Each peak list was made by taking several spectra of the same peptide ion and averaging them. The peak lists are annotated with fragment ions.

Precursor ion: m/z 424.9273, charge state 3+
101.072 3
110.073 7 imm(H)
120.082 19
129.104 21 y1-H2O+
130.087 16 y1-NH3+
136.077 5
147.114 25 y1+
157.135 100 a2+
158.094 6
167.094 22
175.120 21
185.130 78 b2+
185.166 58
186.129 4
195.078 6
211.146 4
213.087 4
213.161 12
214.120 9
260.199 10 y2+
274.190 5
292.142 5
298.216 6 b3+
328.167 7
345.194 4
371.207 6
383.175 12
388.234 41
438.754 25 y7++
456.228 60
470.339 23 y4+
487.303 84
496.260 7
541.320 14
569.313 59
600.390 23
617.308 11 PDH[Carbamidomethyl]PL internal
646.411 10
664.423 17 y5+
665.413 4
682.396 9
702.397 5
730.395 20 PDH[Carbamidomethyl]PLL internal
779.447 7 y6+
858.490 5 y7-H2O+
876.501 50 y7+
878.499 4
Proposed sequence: LAIVPDH[Carbamidomethyl]PLLK 99%
Modified residues: carbamidomethylation on H7 | Chemical formula: C60H101N15O15 | Explained intensity: 44% | Backbone bonds with an ion: 8 of 10 | Taxon: Escherichia coli | Residues whose order the peaks leave open: L1-A2, P8-L9

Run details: Sample organism: Escherichia coli. Note that fragmentation was by HCD.